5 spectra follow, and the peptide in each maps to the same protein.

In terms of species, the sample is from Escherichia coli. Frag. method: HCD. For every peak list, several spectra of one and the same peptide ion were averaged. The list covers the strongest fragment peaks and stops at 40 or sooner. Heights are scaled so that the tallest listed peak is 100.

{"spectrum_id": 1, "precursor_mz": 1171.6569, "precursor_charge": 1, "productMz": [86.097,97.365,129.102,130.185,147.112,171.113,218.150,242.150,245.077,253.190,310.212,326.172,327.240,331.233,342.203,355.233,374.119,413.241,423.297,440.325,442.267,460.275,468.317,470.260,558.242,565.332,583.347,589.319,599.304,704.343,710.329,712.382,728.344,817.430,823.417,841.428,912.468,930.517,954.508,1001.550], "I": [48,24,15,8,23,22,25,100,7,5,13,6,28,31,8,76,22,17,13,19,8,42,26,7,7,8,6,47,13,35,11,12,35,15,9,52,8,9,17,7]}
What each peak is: 147.112 (y1 +K); 218.150 (y2 +A); 331.233 (y3 +L); 460.275 (y4 +E); 589.319 (y5 +E); 704.343 (y6 +D); 817.430 (y7 +L); 930.517 (y8 +L); 1001.550 (y9 +A); 171.113 (b2 +GL); 242.150 (b3 +A); 355.233 (b4 +L); 468.317 (b5 +L); 583.347 (b6 +D); 712.382 (b7 +E); 841.428 (b8 +E); 954.508 (b9 +L); 129.102 (y1-H2O); 442.267 (y4-H2O); 565.332 (b6-H2O); 823.417 (b8-H2O); 327.240 (a4); 440.325 (a5); 245.077 (int(DE)); 342.203 (int(LLD)); 374.119 (int(DEE)); 413.241 (int(ALLD)); 86.097 (imm(L/I))
Match: GLALLDEELAK, confident, 99%

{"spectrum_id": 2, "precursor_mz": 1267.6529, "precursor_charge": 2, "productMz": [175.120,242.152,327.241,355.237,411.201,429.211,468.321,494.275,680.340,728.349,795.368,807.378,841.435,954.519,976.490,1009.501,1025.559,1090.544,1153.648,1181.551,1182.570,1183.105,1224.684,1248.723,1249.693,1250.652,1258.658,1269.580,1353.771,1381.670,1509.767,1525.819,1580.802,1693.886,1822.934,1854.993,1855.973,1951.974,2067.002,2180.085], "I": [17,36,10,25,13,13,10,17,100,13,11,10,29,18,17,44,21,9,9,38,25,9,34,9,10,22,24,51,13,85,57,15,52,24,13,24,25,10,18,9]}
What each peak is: 175.120 (y1 +R); 494.275 (y4 +TAF); 680.340 (y6 +GE); 795.368 (y7 +D); 1009.501 (y9 +TL); 1181.551 (y11 +GD); 1381.670 (y13 +LS); 1509.767 (y14 +K); 1580.802 (y15 +A); 1693.886 (y16 +L); 1822.934 (y17 +E); 1951.974 (y18 +E); 976.490 (y18^2); 2067.002 (y19 +D); 2180.085 (y20 +L); 1090.544 (y20^2); 242.152 (b3 +GLA); 355.237 (b4 +L); 468.321 (b5 +L); 841.435 (b8 +DEE); 954.519 (b9 +L); 1025.559 (b10 +A); 1153.648 (b11 +K); 1353.771 (b13 +LS); 1525.819 (b15 +GD); 1854.993 (b18 +TLD); 1248.723 (b12-H2O); 327.241 (a4); 1258.658 (precursor-H2O^2); 1182.570 (y11 13C); 1855.973 (b18 13C)
Match: GLALLDEELAKLSGDTLDGETAFR, confident, 99%

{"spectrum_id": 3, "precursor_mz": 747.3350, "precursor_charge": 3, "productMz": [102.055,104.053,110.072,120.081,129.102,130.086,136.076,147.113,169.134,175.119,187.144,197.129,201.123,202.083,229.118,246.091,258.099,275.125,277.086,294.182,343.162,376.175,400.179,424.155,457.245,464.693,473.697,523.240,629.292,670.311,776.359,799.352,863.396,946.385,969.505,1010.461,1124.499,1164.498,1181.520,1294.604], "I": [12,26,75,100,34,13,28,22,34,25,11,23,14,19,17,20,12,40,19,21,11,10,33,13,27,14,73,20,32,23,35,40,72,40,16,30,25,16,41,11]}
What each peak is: 147.113 (y1 +K); 294.182 (y2 +F); 457.245 (y3 +Y); 629.292 (y5 +GD); 776.359 (y6 +F); 863.396 (y7 +S); 1010.461 (y8 +F); 1124.499 (y9 +N); 1181.520 (y10 +G); 1294.604 (y11 +L); 275.125 (b2 +HH); 376.175 (b3 +T); 523.240 (b4 +F); 670.311 (b5 +F); 799.352 (b6 +E); 400.179 (b6^2); 946.385 (b7 +M(ox)); 473.697 (b7^2); 129.102 (y1-H2O); 130.086 (y1-NH3); 1164.498 (y10-NH3); 464.693 (b7-H2O^2); 277.086 (int(EM(ox))); 424.155 (int(FEM(ox))); 102.055 (imm(E)); 104.053 (imm(M)); 110.072 (imm(H)); 120.081 (imm(F)); 136.076 (imm(Y))
Match: HHTFFEM(ox)LGNFSFGDYFK, confident, 99%

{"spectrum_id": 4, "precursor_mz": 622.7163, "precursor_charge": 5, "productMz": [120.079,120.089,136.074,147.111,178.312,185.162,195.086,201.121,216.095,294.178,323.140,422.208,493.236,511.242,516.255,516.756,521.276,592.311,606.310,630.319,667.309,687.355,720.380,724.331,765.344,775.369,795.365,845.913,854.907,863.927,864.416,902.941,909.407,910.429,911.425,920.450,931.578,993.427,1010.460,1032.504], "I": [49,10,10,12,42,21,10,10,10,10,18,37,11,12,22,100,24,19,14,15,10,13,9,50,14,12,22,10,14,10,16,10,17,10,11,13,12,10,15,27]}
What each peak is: 147.111 (y1 +K); 294.178 (y2 +F); 667.309 (y5 +MNQ); 724.331 (y6 +G); 795.365 (y7 +A); 909.407 (y8 +N); 1010.460 (y9 +T); 195.086 (b2 +GH); 323.140 (b3 +Q); 422.208 (b4 +V); 521.276 (b5 +V); 592.311 (b6 +A); 863.927 (b17^2); 920.450 (b18^2 +L); 993.427 (y9-NH3); 854.907 (b17-H2O^2); 911.425 (b18-H2O^2); 201.121 (int(SL)); 216.095 (int(TN)); 120.079 (imm(F)); 864.416 (b17^2 13C)
Match: GHQVVASSSLVPHNDPTLLFTNAGMNQFK, confident, 99%

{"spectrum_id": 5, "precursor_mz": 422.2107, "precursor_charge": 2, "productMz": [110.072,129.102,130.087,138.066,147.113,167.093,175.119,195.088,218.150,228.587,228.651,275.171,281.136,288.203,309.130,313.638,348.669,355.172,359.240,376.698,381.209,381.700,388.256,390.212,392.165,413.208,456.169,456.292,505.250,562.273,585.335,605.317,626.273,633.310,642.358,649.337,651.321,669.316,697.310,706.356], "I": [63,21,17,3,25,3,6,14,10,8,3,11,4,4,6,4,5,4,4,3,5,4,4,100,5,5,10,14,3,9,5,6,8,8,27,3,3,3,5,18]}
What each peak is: 147.113 (y1 +K); 218.150 (y2 +A); 275.171 (y3 +G); 388.256 (y4 +L); 649.337 (y6 +NM(ox)); 706.356 (y7 +G); 195.088 (b2 +HG); 309.130 (b3 +N); 456.169 (b4 +M(ox)); 228.587 (b4^2); 626.273 (b6 +LG); 313.638 (b6^2); 697.310 (b7 +A); 129.102 (y1-H2O); 130.087 (y1-NH3); 585.335 (y6-CH4SO); 642.358 (y7-CH4SO); 392.165 (b4-CH4SO); 505.250 (b5-CH4SO); 562.273 (b6-CH4SO); 633.310 (b7-CH4SO); 167.093 (a2); 281.136 (a3); 669.316 (a7); 390.212 (precursor-CH4SO^2); 413.208 (precursor-H2O^2); 110.072 (imm(H))
Match: HGNM(ox)LGAK, confident, 99%

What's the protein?
Alanine--tRNA ligase (alaS, P00957).

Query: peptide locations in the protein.
GHQVVASSSLVPHNDPTLLFTNAGMNQFK (20-48), HHTFFEMLGNFSFGDYFK (87-104), HGNMLGAK (320-327), GLALLDEELAK (374-384), GLALLDEELAKLSGDTLDGETAFR (374-397).

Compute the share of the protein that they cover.
9% coverage, from 79 of 876 residues.